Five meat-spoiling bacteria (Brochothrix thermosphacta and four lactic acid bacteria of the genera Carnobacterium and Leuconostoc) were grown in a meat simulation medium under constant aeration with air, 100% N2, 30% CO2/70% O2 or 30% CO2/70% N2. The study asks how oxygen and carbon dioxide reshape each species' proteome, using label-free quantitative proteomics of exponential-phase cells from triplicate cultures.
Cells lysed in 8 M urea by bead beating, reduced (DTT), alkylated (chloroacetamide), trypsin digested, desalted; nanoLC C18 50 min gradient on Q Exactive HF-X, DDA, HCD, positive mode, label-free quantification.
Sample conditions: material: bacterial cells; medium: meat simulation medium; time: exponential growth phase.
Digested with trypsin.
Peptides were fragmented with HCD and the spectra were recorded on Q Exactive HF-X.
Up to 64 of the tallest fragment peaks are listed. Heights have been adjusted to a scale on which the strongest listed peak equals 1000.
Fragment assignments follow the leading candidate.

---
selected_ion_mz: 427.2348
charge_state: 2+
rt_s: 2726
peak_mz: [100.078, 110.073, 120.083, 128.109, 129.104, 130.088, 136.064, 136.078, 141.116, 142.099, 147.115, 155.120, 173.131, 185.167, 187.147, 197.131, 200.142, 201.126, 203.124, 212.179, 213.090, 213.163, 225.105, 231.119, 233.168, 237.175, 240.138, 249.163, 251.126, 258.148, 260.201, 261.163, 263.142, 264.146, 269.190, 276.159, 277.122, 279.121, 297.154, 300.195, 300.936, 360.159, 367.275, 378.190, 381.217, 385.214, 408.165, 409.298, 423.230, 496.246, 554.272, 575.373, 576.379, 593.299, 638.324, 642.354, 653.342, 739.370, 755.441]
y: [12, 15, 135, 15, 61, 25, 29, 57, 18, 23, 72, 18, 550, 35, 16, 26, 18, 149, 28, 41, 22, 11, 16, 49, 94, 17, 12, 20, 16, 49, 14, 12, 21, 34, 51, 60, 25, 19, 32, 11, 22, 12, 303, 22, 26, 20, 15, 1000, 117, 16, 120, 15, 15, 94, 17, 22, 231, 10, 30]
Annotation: {"a2": 173.131, "y5": 653.342, "b2": 201.126, "Imm-F": 120.083, "y4": 554.272, "y3": 423.230, "y1": 147.115, "y1-H2O": 129.104, "y2": 276.159, "y2-H2O": 258.148, "y1-NH3": 130.088, "VMF internal": 378.190, "MFE internal": 408.165, "b3": 300.195}
Candidate sequences: {"SLVMFEK": "very strong"}
Molecular formula: C39H64N8O11S
Theoretical neutral mass: 852.4415 Da
Precursor mass error: +15.8 ppm
Intensity explained: 40%
Bond coverage: 5 of 6
Neutral mass: 852.455 Da
Residues the ladder does not order: S1-L2